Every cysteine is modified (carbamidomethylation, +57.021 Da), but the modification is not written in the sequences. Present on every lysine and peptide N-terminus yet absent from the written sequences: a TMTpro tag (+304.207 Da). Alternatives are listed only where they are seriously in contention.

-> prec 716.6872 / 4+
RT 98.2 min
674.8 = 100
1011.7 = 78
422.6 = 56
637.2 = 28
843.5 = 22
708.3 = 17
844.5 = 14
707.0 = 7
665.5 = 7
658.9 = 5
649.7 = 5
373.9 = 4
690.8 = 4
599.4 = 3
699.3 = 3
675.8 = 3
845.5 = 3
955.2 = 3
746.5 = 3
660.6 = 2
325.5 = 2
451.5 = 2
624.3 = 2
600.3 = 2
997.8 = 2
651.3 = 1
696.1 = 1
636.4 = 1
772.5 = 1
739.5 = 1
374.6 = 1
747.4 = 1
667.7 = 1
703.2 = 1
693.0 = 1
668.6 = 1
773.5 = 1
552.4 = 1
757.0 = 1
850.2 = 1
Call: KADVIPVHYYLIPPPTK [90%]
Modified residues: only the fixed ones
Monoisotopic mass: 2862.7193 Da
Precursor error: +0.1 ppm
Explained intensity: 62%
Backbone bonds with an ion: 5 of 16
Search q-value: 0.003
Organism: Homo sapiens
Stretches of unproven order: K1-L11, P15-T16
Peaks accounted for: y(1) (451.5), y(3) (649.7), y(3)++ (325.5), y(4) (746.5), y(4)++ (373.9), y(5) (843.5), y(5)++ (422.6), b(11)+++ (637.2), b(12)+++ (674.8), b(13)+++ (707.0), y(4) M+1 (747.4), y(5) M+1 (844.5)

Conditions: Organism: Homo sapiens. Recorded for this sample: material: cultured cells; health: pancreatic ductal adenocarcinoma (KRAS mutant); extract: total peptides (global proteome); multiplexed conditions: SCH772984 1 uM vs vehicle (DMSO), 1 h and 24 h; fraction: 8. Peptides were generated by digestion with trypsin. Mass spectrometer: Orbitrap Fusion Lumos. Fragmentation method: CID. Fragment tolerance: 0.5 m/z.